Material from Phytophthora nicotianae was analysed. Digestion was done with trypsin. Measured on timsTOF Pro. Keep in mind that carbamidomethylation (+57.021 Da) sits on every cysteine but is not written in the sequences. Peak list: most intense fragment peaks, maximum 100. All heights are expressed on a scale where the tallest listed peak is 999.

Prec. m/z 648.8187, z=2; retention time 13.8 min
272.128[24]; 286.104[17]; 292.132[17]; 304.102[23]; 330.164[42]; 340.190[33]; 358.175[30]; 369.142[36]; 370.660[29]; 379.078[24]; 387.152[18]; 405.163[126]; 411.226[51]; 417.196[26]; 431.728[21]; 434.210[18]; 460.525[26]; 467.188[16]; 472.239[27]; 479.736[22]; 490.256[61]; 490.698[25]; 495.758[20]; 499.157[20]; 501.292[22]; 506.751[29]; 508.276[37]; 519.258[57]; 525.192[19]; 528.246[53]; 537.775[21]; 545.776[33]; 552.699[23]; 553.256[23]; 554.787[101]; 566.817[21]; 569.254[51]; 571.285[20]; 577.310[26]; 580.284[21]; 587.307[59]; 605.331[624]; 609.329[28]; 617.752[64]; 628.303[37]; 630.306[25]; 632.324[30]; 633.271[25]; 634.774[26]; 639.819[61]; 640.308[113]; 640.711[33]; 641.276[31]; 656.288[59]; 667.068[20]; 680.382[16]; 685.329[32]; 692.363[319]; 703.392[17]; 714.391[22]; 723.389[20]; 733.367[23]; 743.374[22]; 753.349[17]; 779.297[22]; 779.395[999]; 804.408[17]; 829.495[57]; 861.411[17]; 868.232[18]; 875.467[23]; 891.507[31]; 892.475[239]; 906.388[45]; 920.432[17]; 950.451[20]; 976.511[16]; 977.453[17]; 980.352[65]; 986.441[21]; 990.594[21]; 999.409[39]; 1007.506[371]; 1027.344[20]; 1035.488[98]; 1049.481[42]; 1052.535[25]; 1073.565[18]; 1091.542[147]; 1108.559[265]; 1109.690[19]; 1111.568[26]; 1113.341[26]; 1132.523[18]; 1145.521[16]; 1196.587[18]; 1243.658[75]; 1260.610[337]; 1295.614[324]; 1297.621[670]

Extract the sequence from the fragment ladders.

The uncharged mass of the precursor at m/z 648.8187 (2+) is 1295.623 Da.

y series, read from the C-terminus, starting from water plus a proton (19.018):
y(n) 411.226: +392.208 = a gap, not read here
y(n) 508.276: +97.050 = P
y(n) 605.331: +97.055 = P
y(n) 692.363: +87.032 = S
y(n) 779.395: +87.032 = S
y(n) 892.475: +113.080 = L/I
y(n) 1007.506: +115.031 = D
y(n) 1108.559: +101.053 = T
From the last y ion up to MH+: 188.07 = a gap, perhaps G + M, or S + T

b series, N-terminal end first, starting from the mass of a proton (1.007):
b(n) 405.163: +404.156 = a gap, not read here
b(n) 1049.481: +644.318 = a gap, not read here
Subtract the last b ion from the whole peptide (MH+, less water): 229.14 = a gap, perhaps K + T

Across the two ladders, b 1049.481 to the complement of y 411.226: 163.07 = Y

Result: [gap 188.07]TDLSSPPY[gap 229.14], incomplete where a mass is shown. Leu and Ile weigh the same, so both are written L.

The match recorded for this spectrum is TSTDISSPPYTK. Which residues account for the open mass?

Gap 188.07 -> TS (188.080)
Gap 229.14 -> TK (229.143)
Whole peptide: calculated 1295.625 Da, measured 1295.623.

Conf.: 99%
Annotation: 411.226: y3, 508.276: y4, 605.331: y5, 692.363: y6, 779.395: y7, 892.475: y8, 1007.506: y9, 1108.559: y10, 405.163: b4, 1049.481: b10, 545.776: y10-H2O(2+), 272.128: b3-H2O, 387.152: b4-H2O, 1132.523: b11-H2O, 639.819: p-H2O(2+), 640.308: p-NH3(2+), 330.164: int. TDI, 358.175: int. PPY, 417.196: int. STDI